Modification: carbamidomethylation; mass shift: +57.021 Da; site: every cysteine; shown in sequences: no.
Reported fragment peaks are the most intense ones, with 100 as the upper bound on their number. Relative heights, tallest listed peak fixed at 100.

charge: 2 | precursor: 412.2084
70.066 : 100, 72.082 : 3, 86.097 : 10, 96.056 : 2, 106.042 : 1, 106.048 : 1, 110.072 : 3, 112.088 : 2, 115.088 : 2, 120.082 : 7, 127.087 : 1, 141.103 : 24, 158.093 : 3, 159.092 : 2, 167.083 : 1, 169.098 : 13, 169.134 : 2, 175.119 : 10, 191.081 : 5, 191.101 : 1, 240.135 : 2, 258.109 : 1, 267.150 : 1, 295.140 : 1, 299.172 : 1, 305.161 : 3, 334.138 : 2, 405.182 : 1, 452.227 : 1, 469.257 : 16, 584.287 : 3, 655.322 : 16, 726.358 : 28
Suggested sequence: PAADFFR
Confidence: very strong
Elemental formula: C39H54N10O10; Bonds covered: 5 of 6; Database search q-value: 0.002; Source protein: Sphingomyelinase C (sph, A0ABY3YVI6); Position in protein: 74-80; Specificity: one end was not made by the enzyme
Peak identities:
| m/z | ion |
|---|---|
| 70.066 | immonium P |
| 112.088 | immonium R-NH3 |
| 120.082 | immonium F |
| 141.103 | a2 |
| 158.093 | y1-NH3 |
| 169.098 | b2 |
| 175.119 | y1 |
| 240.135 | b3 |
| 258.109 | internal AAD |
| 305.161 | y2-NH3 |
| 334.138 | internal ADF |
| 452.227 | y3-NH3 |
| 469.257 | y3 |
| 584.287 | y4 |
| 655.322 | y5 |
| 726.358 | y6 |

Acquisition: Sample: Streptomyces rimosus subsp. rimosus. Sample conditions: material: cells. The protease here was trypsin. Recorded on Q Exactive HF. Processing: isotope clusters collapsed and converted to charge 1; other peaks left as measured.